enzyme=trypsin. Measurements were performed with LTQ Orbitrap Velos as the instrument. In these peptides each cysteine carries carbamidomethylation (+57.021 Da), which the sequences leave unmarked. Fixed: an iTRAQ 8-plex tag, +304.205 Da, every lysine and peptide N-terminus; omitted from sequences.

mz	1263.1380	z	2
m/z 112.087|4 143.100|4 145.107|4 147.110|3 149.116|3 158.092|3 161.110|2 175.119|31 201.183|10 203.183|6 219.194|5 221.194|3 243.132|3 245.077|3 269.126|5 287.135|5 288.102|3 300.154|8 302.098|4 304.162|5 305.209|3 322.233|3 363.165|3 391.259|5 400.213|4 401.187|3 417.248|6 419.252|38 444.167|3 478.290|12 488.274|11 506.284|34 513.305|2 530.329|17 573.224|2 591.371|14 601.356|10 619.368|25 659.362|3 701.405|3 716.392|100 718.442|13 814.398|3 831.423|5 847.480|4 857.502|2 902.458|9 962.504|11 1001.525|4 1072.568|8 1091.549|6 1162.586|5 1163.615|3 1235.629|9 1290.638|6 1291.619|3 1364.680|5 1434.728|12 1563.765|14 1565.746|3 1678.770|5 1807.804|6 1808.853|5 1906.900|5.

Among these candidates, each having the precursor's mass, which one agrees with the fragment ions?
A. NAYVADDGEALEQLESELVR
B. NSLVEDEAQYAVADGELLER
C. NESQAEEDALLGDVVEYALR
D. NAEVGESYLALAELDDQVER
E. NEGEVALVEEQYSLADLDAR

Candidate B: NSLVEDEAQYAVADGELLER. In terms of matched b and y ions, the counts are 2 for A, 25 for B, 2 for C, 3 for D and 2 for E.

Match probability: 0.99
Assignments: 175.119 (y1) | 304.162 (y2) | 417.248 (y3) | 530.329 (y4) | 659.362 (y5) | 716.392 (y6) | 831.423 (y7) | 902.458 (y8) | 1001.525 (y9) | 1072.568 (y10) | 1235.629 (y11) | 1434.728 (y13) | 1563.765 (y14) | 1678.770 (y15) | 1807.804 (y16) | 1906.900 (y17) | 419.252 (b1) | 506.284 (b2) | 619.368 (b3) | 718.442 (b4) | 847.480 (b5) | 962.504 (b6) | 1091.549 (b7) | 1162.586 (b8) | 1290.638 (b9) | 158.092 (y1-NH3) | 287.135 (y2-NH3) | 400.213 (y3-NH3) | 513.305 (y4-NH3) | 814.398 (y7-NH3) | 488.274 (b2-H2O) | 601.356 (b3-H2O) | 701.405 (b4-NH3) | 391.259 (a1) | 478.290 (a2) | 591.371 (a3) | 243.132 (EL internal) | 245.077 (ED internal) | 300.154 (GEL internal) | 302.098 (DGE internal) | 363.165 (AQY internal) | 112.087 (imm(R-NH3))